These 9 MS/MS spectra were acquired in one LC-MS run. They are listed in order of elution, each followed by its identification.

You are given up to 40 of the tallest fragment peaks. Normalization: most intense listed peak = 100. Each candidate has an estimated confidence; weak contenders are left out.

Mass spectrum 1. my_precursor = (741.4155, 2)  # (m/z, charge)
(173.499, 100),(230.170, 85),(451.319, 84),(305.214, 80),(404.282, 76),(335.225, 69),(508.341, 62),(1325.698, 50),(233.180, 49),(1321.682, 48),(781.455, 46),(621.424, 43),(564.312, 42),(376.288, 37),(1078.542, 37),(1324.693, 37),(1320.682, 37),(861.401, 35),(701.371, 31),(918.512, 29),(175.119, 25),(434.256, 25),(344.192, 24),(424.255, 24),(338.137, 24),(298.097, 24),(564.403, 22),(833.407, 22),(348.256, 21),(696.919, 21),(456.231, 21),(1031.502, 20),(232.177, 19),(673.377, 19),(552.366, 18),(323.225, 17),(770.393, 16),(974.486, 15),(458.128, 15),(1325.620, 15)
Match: [+304.2071]-VC[+57.0215]HC[+57.0215]LGK[+304.2071]
Estimated confidence: 0.99
Explained intensity: 47%
Cleavages seen: 6 of 6
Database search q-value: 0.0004
Observed mass: 1480.816 Da
Labelled peaks: cleaved tag (305.214) | a1 (376.288) | b1 (404.282) | y1 (451.319) | int(C[+57.0215]HC[+57.0215]) (458.128) | y2 (508.341) | b2 (564.312) | y3 (621.424) | a3 (673.377) | b3 (701.371) | y4 (781.455) | a4 (833.407) | b4 (861.401) | y5 (918.512) | b5 (974.486) | b6 (1031.502) | y6 (1078.542)

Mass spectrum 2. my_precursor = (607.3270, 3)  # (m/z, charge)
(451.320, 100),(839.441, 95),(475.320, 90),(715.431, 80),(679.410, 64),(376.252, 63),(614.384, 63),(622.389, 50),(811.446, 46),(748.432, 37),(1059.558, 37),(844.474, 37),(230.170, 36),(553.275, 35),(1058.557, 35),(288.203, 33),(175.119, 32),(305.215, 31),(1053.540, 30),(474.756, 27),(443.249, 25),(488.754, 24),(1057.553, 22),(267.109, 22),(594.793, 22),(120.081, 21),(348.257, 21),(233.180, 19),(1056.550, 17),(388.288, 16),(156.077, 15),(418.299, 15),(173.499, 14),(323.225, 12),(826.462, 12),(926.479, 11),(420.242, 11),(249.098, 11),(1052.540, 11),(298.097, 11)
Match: [+304.2071]-AVFGC[+57.0215]HETYK[+304.2071]
Estimated confidence: 0.99
Explained intensity: 66%
Cleavages seen: 9 of 9
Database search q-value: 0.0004
Organism: Rattus norvegicus
Observed mass: 1818.959 Da
Labelled peaks: immonium F (120.081) | int(HE-H2O) (249.098) | int(HE) (267.109) | int(C[+57.0215]H) (298.097) | cleaved tag (305.215) | a1 (348.257) | b1 (376.252) | y1 (451.320) | b2 (475.320) | b6++ (488.754) | b7++ (553.275) | b8-H2O++ (594.793) | y2 (614.384) | b3 (622.389) | b4 (679.410) | y3 (715.431) | a5 (811.446) | y4-H2O (826.462) | b5 (839.441) | y4 (844.474)

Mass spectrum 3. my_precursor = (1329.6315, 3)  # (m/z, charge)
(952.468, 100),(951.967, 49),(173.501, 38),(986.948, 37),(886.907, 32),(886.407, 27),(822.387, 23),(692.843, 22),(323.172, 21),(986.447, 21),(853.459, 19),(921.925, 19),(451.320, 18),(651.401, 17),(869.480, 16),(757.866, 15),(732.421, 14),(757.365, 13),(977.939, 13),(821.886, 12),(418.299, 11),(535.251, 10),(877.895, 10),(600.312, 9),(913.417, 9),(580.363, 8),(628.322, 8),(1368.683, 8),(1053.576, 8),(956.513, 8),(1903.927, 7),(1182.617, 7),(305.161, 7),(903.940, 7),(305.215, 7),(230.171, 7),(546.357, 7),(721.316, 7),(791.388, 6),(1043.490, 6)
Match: [+304.2071]-LQGEHSQNGEEEEAEIPPQPDGEESISDAEK[+304.2071]
Estimated confidence: 0.99
Explained intensity: 86%
Cleavages seen: 20 of 30
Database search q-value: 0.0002
Organism: Rattus norvegicus
Observed mass: 3985.873 Da
Labelled peaks: cleaved tag (305.215) | int(PPQ) (323.172) | b1 (418.299) | y1 (451.320) | int(PPQPD) (535.251) | b2 (546.357) | y2 (580.363) | b9++ (628.322) | y3 (651.401) | b10++ (692.843) | b4 (732.421) | b11++ (757.365) | b11++ iso1 (757.866) | b12++ (821.886) | b12++ iso1 (822.387) | y5 (853.459) | b5 (869.480) | b13-NH3++ (877.895) | b13++ (886.407) | b13++ iso1 (886.907) | b14-NH3++ (913.417) | b14++ (921.925) | y15++ (951.967) | y15++ iso1 (952.468) | b6 (956.513) | b15-NH3++ (977.939) | b15++ (986.447) | b15++ iso1 (986.948) | y7 (1053.576) | y8 (1182.617) | y10 (1368.683)

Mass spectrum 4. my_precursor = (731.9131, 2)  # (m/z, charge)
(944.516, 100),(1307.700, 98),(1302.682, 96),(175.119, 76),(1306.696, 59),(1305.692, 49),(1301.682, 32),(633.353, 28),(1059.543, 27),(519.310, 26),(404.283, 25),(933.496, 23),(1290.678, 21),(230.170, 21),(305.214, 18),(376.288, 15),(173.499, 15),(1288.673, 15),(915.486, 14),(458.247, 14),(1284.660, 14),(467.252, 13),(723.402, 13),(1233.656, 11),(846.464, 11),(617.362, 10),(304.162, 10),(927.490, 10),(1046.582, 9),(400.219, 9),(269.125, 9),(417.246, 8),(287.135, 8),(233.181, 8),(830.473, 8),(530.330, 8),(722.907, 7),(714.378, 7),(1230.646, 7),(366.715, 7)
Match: [+304.2071]-VDNVNSIIER
Estimated confidence: 0.99
Explained intensity: 49%
Cleavages seen: 8 of 9
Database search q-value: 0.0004
Observed mass: 1461.812 Da
Labelled peaks: y1 (175.119) | y2-NH3 (287.135) | y2 (304.162) | cleaved tag (305.214) | a1 (376.288) | y3-NH3 (400.219) | b1 (404.283) | y3 (417.246) | b2 (519.310) | y4 (530.330) | y5 (617.362) | b3 (633.353) | y6-NH3 (714.378) | precursor-H2O++ (722.907) | precursor-NH3++ (723.402) | y7 (830.473) | b5 (846.464) | b6-H2O (915.486) | y8-NH3 (927.490) | b6 (933.496) | y8 (944.516) | b7 (1046.582) | y9 (1059.543)

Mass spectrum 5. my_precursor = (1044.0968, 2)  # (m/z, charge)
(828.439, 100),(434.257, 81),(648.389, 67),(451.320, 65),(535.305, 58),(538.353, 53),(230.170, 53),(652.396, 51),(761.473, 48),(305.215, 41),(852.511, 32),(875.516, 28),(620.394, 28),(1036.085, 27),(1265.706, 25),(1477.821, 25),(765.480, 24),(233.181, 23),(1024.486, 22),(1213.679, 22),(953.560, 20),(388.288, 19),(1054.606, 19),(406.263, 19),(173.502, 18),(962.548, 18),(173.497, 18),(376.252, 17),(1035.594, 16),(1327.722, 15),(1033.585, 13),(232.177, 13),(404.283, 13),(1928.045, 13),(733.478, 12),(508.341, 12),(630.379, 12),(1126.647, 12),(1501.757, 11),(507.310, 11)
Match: [+304.2071]-ETLLNSATTSLNSK[+304.2071]
Estimated confidence: 0.99
Explained intensity: 60%
Cleavages seen: 13 of 13
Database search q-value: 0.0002
Organism: Rattus norvegicus
Observed mass: 2086.179 Da
Labelled peaks: cleaved tag (305.215) | a1 (406.263) | b1 (434.257) | y1 (451.320) | a2 (507.310) | b2 (535.305) | y2 (538.353) | a3 (620.394) | b3-H2O (630.379) | b3 (648.389) | y3 (652.396) | a4 (733.478) | b4 (761.473) | y4 (765.480) | y5 (852.511) | b5 (875.516) | y6 (953.560) | b6 (962.548) | b7 (1033.585) | y7 (1054.606)

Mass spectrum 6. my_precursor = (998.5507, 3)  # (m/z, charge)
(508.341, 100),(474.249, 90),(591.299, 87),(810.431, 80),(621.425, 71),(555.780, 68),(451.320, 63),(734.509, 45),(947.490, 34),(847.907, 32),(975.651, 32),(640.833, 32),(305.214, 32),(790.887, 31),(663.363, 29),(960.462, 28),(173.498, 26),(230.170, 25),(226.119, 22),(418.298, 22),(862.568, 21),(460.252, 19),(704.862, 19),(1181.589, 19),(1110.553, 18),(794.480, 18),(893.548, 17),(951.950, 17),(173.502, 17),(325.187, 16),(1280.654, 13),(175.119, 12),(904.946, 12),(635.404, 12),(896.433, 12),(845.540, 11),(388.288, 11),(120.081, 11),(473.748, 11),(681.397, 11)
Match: [+304.2071]-GETAFHYAVQGDNPQVLQLLGK[+304.2071]
Estimated confidence: 0.99
Explained intensity: 83%
Cleavages seen: 17 of 21
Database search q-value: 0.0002
Organism: Rattus norvegicus
Observed mass: 2992.630 Da
Labelled peaks: immonium F (120.081) | int(PQ) (226.119) | cleaved tag (305.214) | int(PQV) (325.187) | y1 (451.320) | b6++ (474.249) | y2 (508.341) | b7++ (555.780) | b8++ (591.299) | y3 (621.425) | b9++ (640.833) | b4 (663.363) | b10++ (704.862) | y4 (734.509) | b12++ (790.887) | b5 (810.431) | y5-NH3 (845.540) | b13++ (847.907) | y5 (862.568) | b14++ (896.433) | b6 (947.490) | b15-NH3++ (951.950) | b15++ (960.462) | y6 (975.651) | b7 (1110.553) | b8 (1181.589) | b9 (1280.654)

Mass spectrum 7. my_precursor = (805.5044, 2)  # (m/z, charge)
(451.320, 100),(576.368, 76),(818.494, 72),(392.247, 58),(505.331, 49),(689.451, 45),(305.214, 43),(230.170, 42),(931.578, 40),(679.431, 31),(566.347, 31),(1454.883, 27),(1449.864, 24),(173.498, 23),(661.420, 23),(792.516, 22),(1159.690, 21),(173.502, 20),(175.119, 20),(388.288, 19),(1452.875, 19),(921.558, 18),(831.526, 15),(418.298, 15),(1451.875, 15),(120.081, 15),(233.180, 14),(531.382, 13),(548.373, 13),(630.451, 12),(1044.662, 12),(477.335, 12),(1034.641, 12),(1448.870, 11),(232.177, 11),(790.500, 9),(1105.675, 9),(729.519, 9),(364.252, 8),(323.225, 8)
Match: [+304.2071]-SLAIELLDK[+304.2071]
Estimated confidence: 0.99
Explained intensity: 68%
Cleavages seen: 8 of 8
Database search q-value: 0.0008
Organism: Rattus norvegicus
Observed mass: 1608.994 Da
Labelled peaks: cleaved tag (305.214) | a1 (364.252) | b1 (392.247) | y1 (451.320) | a2 (477.335) | b2 (505.331) | a3 (548.373) | y2 (566.347) | b3 (576.368) | y3-H2O (661.420) | y3 (679.431) | b4 (689.451) | a5 (790.500) | y4 (792.516) | b5 (818.494) | y5 (921.558) | b6 (931.578) | y6 (1034.641) | b7 (1044.662) | y7 (1105.675) | b8 (1159.690)

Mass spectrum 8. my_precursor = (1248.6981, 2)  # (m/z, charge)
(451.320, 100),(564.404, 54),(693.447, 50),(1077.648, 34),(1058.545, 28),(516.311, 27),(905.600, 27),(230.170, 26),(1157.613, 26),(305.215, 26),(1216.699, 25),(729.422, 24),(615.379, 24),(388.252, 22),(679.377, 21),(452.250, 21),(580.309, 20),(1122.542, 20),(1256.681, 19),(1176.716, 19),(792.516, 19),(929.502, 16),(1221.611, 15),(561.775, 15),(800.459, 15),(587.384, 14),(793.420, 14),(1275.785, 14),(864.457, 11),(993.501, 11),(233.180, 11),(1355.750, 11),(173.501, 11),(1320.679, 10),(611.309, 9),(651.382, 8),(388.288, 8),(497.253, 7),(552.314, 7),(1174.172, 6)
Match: [+304.2071]-M[+15.9949]QVNAEEVVVGDLVEIK[+304.2071]
Estimated confidence: 0.99
Explained intensity: 85%
Cleavages seen: 15 of 16
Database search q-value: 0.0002
Organism: Rattus norvegicus
Observed mass: 2495.382 Da
Labelled peaks: cleaved tag (305.215) | y1 (451.320) | b1 (452.250) | b2-CH4SO (516.311) | a2 (552.314) | y2 (564.404) | b2 (580.309) | b3-CH4SO (615.379) | a3 (651.382) | b3 (679.377) | y3 (693.447) | b4-CH4SO (729.422) | y4 (792.516) | b4 (793.420) | b5-CH4SO (800.459) | b5 (864.457) | y5 (905.600) | b6-CH4SO (929.502) | b6 (993.501) | b7-CH4SO (1058.545) | y7 (1077.648) | b7 (1122.542) | b8-CH4SO (1157.613) | y8 (1176.716) | precursor-CH4SO++ (1216.699) | b8 (1221.611) | b9-CH4SO (1256.681) | y9 (1275.785) | b9 (1320.679) | b10-CH4SO (1355.750)

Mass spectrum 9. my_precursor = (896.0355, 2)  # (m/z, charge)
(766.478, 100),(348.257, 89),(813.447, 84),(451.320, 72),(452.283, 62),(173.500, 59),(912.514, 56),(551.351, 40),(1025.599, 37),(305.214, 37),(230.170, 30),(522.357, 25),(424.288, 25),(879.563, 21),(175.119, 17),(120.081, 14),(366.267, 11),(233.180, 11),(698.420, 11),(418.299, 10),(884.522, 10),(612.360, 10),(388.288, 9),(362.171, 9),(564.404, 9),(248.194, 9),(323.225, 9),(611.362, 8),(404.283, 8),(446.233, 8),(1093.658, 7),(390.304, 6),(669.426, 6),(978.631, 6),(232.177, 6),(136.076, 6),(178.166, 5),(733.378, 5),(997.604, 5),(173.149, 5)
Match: [+304.2071]-FVFDVLPFAK[+304.2071]
Estimated confidence: 0.99
Explained intensity: 66%
Cleavages seen: 9 of 9
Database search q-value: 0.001
Observed mass: 1790.056 Da
Labelled peaks: immonium F (120.081) | cleaved tag (305.214) | int(VFD) (362.171) | a1 (424.288) | y1 (451.320) | b1 (452.283) | y2 (522.357) | b2 (551.351) | y3 (669.426) | b3 (698.420) | y4 (766.478) | b4 (813.447) | y5 (879.563) | a5 (884.522) | b5 (912.514) | y6 (978.631) | a6 (997.604) | b6 (1025.599) | y7 (1093.658)

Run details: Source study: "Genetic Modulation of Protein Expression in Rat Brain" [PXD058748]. The specimen is from Rattus norvegicus. The sample: material: whole brain. Proteolytic enzyme: trypsin. Precursors were fragmented using HCD; instrument: Orbitrap Fusion.